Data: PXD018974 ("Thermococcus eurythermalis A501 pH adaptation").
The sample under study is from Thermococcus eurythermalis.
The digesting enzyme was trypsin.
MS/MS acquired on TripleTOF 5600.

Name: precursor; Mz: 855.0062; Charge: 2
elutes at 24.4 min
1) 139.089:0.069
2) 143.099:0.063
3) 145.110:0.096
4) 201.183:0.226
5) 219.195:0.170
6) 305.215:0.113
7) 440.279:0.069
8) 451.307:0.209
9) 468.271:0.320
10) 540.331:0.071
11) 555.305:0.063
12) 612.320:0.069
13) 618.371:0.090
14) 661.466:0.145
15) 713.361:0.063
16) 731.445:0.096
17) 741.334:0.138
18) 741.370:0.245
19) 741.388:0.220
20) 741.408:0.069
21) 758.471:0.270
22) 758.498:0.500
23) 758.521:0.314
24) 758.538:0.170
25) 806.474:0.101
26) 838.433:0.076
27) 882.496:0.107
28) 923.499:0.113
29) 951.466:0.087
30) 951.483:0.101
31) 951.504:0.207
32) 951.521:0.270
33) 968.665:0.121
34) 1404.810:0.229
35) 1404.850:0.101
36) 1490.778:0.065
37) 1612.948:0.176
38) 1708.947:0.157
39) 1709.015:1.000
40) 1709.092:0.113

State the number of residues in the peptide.
The peptide has 10 residues.

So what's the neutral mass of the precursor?
(m/z − 1.00728) × 2 = 1707.998 Da.

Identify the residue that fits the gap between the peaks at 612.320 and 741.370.
It works out to 129.050, which fits glutamate (E) (residue mass 129.043).

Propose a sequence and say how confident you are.
#1 (+304.21)-YSGEPIPPIK(+304.21) 99%

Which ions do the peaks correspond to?
1709.015,parent
758.498,y(4)
468.271,b(1)
741.370,b(4)
451.307,y(1)
951.504,b(6)
661.466,y(3)
968.665,y(6)
305.215,cleaved tag
923.499,a(6)
838.433,b(5)
540.331,y(7)-H2O²⁺
440.279,a(1)
612.320,b(3)
555.305,b(2)

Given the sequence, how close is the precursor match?
Calc. m/z 855.0083, error -2.5 ppm.